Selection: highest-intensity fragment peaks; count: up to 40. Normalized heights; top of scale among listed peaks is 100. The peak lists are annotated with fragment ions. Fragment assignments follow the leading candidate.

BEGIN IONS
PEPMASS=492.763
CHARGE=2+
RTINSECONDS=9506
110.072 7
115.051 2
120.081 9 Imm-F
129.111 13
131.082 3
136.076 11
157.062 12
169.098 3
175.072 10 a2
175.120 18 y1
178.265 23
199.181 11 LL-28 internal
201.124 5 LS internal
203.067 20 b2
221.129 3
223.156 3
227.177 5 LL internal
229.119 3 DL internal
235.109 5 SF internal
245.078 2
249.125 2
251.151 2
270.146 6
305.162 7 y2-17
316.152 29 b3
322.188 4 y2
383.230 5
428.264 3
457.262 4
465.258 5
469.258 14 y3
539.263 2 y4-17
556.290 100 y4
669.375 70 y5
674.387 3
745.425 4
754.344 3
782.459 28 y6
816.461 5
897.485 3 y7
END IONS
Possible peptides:
  SDLLSFFR - 0.99
Modifications: none | Explained intensity: 73% | Backbone bonds with an ion: 7 of 7 | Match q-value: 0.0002 | Protein match: Hypothetical conserved protein (RHE_CH02938, Q2K631) | Organism: Rhizobium etli | Order taken from the database: none

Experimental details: Sample from Rhizobium etli CFN 42. Recorded for this sample: strain: CFN42; material: bacteroids from root nodules; setting: symbiosis with Phaseolus vulgaris; time: 18 days post-inoculation. Digestion was done with trypsin. Fragmentation was carried out by HCD, with LTQ as the instrument.